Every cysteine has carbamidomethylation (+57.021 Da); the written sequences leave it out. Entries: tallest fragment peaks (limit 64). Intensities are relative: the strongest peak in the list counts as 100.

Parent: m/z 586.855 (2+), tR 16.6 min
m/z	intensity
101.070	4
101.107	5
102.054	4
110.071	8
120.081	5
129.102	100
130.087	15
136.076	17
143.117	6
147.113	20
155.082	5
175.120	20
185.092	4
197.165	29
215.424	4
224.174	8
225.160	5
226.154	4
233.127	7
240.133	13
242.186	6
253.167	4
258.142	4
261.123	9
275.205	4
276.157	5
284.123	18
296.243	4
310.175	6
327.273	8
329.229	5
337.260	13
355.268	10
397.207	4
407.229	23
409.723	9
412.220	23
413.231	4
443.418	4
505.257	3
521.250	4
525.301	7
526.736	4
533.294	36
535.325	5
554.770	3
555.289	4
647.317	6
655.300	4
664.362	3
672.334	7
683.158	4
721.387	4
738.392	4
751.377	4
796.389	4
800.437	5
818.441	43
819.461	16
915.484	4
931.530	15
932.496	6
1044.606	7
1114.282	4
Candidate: KILPGEKPYK
Estimated probability: 99%
Mods: none; Chemical formula: C56H93N13O14; Calculated monoisotopic mass: 1171.6965 Da; Measured neutral mass: 1171.695 Da
Fragment matches:
101.070	4	none
101.107	5	a1
102.054	4	immonium E
110.071	8	none
120.081	5	none
129.102	100	y1-H2O
130.087	15	y1-NH3
136.076	17	immonium Y
143.117	6	none
147.113	20	y1
155.082	5	none
175.120	20	none
185.092	4	none
197.165	29	none
215.424	4	none
224.174	8	b2-H2O
225.160	5	b2-NH3
226.154	4	none
233.127	7	none
240.133	13	none
242.186	6	b2
253.167	4	none
258.142	4	none
261.123	9	none
275.205	4	none
276.157	5	none
284.123	18	internal PGE
296.243	4	none
310.175	6	y2
327.273	8	a3
329.229	5	none
337.260	13	b3-H2O
355.268	10	b3
397.207	4	internal LPGE
407.229	23	y3
409.723	9	y7²⁺
412.220	23	internal PGEK
413.231	4	none
443.418	4	none
505.257	3	none
521.250	4	none
525.301	7	none
526.736	4	none
533.294	36	none
535.325	5	y4
554.770	3	none
555.289	4	none
647.317	6	none
655.300	4	none
664.362	3	y5
672.334	7	internal PGEKPY
683.158	4	none
721.387	4	y6
738.392	4	none
751.377	4	none
796.389	4	none
800.437	5	y7-H2O
818.441	43	y7
819.461	16	none
915.484	4	none
931.530	15	y8
932.496	6	none
1044.606	7	y9
1114.282	4	none

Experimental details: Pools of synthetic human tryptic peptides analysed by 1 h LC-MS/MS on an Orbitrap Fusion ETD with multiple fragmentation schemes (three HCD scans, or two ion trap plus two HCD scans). Fragmentation was done with HCD. Material: synthetic peptides.